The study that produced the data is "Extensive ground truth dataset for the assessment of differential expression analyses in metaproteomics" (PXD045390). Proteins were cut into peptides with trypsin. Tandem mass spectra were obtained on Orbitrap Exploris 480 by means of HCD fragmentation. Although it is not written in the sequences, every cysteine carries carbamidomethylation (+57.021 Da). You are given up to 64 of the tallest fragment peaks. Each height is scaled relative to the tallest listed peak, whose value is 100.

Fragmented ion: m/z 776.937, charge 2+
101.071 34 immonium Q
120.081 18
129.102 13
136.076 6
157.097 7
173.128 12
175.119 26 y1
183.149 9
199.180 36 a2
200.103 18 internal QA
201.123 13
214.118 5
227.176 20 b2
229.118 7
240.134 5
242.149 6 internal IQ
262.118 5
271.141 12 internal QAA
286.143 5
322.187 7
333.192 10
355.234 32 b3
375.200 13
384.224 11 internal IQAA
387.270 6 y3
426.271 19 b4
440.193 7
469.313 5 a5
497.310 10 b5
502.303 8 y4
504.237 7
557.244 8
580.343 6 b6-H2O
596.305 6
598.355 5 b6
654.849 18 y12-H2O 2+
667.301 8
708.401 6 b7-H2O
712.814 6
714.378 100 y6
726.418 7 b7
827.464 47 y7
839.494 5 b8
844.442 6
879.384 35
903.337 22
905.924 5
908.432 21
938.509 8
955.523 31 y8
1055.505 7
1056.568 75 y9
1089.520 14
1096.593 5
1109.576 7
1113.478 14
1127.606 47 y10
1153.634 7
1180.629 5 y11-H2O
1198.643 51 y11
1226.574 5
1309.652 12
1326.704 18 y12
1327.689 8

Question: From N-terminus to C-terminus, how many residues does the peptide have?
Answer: A total of 14 residues.

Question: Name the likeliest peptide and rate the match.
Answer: LIQAATQLPDDVIR
Reliability: near certain

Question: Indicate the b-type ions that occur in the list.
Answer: b2, b3, b4, b5, b6, b7 and b8.

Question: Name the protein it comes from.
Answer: Replication protein RepB (repBp8, Q1M9K4, Rhizobium johnstonii), residues 187 to 200; the same sequence is also encoded elsewhere (other genes: 1).